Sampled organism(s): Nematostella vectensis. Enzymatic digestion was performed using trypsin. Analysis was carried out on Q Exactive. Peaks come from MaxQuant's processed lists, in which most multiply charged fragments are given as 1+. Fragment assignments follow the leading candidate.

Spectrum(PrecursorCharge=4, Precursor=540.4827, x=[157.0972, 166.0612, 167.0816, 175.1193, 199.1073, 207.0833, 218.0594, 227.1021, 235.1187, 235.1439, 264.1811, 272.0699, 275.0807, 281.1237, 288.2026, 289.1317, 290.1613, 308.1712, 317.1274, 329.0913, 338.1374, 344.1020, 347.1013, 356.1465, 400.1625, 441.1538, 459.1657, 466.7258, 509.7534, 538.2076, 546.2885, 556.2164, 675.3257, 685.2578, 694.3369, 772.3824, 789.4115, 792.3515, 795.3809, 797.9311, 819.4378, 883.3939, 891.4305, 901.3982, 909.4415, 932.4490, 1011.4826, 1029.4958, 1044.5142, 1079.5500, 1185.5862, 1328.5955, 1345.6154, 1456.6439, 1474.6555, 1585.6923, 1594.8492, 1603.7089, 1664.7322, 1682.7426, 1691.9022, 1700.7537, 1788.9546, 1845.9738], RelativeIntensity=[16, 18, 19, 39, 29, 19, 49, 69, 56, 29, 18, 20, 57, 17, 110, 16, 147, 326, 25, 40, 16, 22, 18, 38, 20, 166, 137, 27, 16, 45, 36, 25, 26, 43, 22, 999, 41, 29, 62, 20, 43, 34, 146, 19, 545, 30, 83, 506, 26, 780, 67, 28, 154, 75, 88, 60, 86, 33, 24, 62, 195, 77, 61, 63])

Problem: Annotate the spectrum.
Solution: b2 at 218.06; b3 at 275.08; int. C(+57.02)GV at 317.13; int. EC(+57.02)G-H2O at 329.09; int. EC(+57.02)G at 347.10; int. PEE at 356.15; b5-H2O at 441.15; b5 at 459.17; y7++ at 466.73; b6-H2O at 538.21; b6 at 556.22; b7 at 685.26; y5 at 694.34; y6 at 795.38; y7 at 932.45; y8-H2O at 1011.48; y8 at 1029.50; y10 at 1185.59; y11-NH3 at 1328.60; y11 at 1345.62; y12-H2O at 1456.64; y12 at 1474.66; y13-H2O at 1585.69; y13 at 1603.71; y14-H2O at 1682.74; y14 at 1700.75

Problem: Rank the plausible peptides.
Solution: C(+57.02)GGPSPEEC(+57.02)GVPHTC(+57.02)C(+57.02)VKK, near certain

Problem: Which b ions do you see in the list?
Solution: b2, b3, b5, b6 and b7.

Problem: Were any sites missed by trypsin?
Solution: 1 missed: after K18.

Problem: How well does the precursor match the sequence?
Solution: The theoretical value, m/z 540.4839, yields a relative error of -2.2 ppm.